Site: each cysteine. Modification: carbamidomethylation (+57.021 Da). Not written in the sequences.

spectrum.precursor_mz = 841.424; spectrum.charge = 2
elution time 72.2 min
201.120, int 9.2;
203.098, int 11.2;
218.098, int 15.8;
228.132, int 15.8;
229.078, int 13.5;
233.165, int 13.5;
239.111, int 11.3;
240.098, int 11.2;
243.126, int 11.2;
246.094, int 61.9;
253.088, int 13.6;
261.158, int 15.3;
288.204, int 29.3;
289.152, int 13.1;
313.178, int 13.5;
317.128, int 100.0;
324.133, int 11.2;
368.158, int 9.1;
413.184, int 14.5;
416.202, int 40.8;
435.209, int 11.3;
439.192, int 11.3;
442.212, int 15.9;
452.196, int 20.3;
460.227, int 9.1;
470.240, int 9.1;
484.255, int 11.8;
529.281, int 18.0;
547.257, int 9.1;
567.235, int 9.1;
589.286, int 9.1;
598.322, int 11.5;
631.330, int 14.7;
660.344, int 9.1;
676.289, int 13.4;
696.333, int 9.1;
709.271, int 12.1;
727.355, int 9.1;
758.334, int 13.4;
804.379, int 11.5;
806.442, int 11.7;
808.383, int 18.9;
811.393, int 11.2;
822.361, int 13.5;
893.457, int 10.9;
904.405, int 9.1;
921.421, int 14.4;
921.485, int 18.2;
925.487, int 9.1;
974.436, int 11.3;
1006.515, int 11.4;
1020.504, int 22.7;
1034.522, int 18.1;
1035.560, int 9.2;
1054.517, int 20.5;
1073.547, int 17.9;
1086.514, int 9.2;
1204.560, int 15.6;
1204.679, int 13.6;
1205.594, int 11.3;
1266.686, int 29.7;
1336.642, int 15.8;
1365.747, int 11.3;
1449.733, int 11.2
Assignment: NMAVLVEQQAHDILT
Confidence: 90%
Runners-up: none
PTMs: none
Elemental formula: C72H120N20O24S
Theoretical neutral mass: 1680.8505 Da
Explained intensity: 39%
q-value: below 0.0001
Peak labels: 598.32 y5 | 925.49 y8 | 1054.52 y9 | 1266.69 y11 | 1365.75 y12 | 246.09 b2 | 317.13 b3 | 416.20 b4 | 529.28 b5 | 1336.64 b12 | 1449.73 b13 | 1204.56 b11-NH3 | 218.10 a2 | 324.13 internal-AHD | 452.20 internal-QAHD

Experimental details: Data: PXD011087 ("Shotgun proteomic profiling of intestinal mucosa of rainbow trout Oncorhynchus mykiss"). Sample species: Oncorhynchus mykiss. The sample: material: posterior intestinal mucosa; treatment: Yersinia ruckeri biotype 2 (A7959-11) bath exposure; time: 3 days post exposure; extract: FASP tryptic digest. Proteolytic enzyme: trypsin. Instrument for these spectra: TripleTOF 5600.